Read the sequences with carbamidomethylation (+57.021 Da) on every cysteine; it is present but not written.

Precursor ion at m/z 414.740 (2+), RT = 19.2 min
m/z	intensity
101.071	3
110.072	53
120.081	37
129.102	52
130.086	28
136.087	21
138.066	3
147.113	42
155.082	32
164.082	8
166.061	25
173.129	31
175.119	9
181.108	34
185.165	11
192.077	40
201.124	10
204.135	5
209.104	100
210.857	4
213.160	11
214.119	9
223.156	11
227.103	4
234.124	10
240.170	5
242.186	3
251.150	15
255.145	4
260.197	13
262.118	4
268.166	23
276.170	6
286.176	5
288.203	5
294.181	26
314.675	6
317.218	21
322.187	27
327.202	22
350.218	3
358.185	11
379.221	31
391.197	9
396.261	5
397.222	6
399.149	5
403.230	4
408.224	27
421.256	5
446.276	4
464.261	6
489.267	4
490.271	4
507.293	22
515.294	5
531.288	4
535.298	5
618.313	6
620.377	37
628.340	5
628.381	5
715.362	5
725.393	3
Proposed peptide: AHLVNFK (confidence 0.75)
Neutral mass: 827.465 Da
Assigned peaks: 147.113: y1 +K, 294.181: y2 +F, 408.224: y3 +N, 507.293: y4 +V, 620.377: y5 +L, 379.221: y6²⁺ +H, 209.104: b2 +AH, 322.187: b3 +L, 421.256: b4 +V, 535.298: b5 +N, 129.102: y1-H2O, 130.086: y1-NH3, 276.170: y2-H2O, 391.197: y3-NH3, 490.271: y4-NH3, 181.108: a2, 185.165: LV-CO internal, 213.160: LV internal, 214.119: VN internal, 223.156: HL-CO internal, 234.124: NF-CO internal, 251.150: HL internal, 262.118: NF internal, 327.202: LVN internal, 350.218: HLV internal, 464.261: HLVN internal, 110.072: imm. H, 120.081: imm. F

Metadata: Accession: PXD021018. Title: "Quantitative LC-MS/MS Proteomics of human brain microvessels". Sample origin: Homo sapiens. Sample conditions: material: brain microvessels; extract: tryptic peptides (FASP). Digestion: trypsin. Instrument: Q Exactive HF, HCD.